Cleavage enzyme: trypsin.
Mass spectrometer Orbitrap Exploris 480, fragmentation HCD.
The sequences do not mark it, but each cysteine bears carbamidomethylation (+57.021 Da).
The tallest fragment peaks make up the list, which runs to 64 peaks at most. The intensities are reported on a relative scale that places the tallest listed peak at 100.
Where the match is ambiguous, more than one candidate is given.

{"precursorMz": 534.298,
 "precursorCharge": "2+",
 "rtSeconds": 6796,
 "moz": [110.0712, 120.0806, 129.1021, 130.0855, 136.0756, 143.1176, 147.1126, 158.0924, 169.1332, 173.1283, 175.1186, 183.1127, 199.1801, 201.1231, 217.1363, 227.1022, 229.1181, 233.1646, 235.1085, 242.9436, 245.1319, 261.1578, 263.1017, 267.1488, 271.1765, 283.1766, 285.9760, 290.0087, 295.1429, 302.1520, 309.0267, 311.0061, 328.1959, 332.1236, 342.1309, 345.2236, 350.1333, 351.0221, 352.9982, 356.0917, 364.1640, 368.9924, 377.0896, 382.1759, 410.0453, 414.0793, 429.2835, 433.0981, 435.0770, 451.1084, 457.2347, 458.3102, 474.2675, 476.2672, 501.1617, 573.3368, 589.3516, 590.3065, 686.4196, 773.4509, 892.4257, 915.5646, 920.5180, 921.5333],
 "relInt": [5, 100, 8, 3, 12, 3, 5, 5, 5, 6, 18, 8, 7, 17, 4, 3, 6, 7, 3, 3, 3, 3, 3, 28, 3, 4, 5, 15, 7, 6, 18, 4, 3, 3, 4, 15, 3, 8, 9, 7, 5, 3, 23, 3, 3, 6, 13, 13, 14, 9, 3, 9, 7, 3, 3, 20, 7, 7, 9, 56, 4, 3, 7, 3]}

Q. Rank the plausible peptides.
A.
- FFSIVEGLR (near certain, 99%)

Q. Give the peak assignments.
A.
F immonium	120.0806
y7	773.4509
a2	267.1488
y5	573.3368
y1	175.1186
int(SI)	201.1231
y3	345.2236
y6	686.4196
int(SI-H2O)	183.1127
b2	295.1429
y8	920.5180
y4	474.2675
int(VE)	229.1181
int(SI-CO)	173.1283
b3-H2O	364.1640
y1-NH3	158.0924
b3	382.1759
int(FS)	235.1085
y2-NH3	271.1765
y3-NH3	328.1959

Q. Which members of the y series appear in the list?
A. y1, y3, y4, y5, y6, y7 and y8.

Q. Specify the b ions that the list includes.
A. b2 and b3.

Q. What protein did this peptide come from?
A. Protein diaphanous homolog 3 (Diaph3, Q9Z207), residues 302 to 310.